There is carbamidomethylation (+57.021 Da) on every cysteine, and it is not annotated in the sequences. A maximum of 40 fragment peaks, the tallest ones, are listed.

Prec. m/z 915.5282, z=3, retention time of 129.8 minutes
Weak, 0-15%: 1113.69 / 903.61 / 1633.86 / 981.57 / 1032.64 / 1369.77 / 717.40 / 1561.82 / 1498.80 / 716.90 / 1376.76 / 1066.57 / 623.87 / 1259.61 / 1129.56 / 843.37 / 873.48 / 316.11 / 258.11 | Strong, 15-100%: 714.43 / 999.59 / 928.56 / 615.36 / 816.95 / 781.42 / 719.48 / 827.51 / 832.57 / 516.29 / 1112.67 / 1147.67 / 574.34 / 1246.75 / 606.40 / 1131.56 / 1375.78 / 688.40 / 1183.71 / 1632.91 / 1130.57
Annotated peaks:
* 516.29 = y4
* 615.36 = y5
* 714.43 = y6
* 827.51 = y7
* 928.56 = y8
* 999.59 = y9
* 1112.67 = y10
* 1183.71 = y11
* 1369.77 = y13
* 606.40 = b6
* 719.48 = b7
* 832.57 = b8
* 903.61 = b9
* 1032.64 = b10
* 1147.67 = b11
* 574.34 = b11^2
* 1246.75 = b12
* 623.87 = b12^2
* 1375.78 = b13
* 688.40 = b13^2
* 716.90 = b14^2
* 781.42 = b15^2
* 816.95 = b16^2
* 873.48 = b17^2
* 981.57 = y9-H2O
* 258.11 = int GEA
* 316.11 = int AED
* 717.40 = b14^2 13C
Putative peptide: (+26)-AGKPLLIIAEDVEGEALATLVVNNLR (confidence 25%)
Measured neutral mass: 2743.563 Da

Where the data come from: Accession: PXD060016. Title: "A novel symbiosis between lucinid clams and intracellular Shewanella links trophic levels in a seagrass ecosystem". Sample details: organism: Loripes orbiculatus with symbionts (Candidatus Thiodiazotropha taylori, Shewanella sp.); material: gill tissue; setting: intertidal seagrass sediment. Peptides were generated by digestion with trypsin. Data were collected with HCD fragmentation on Q Exactive HF.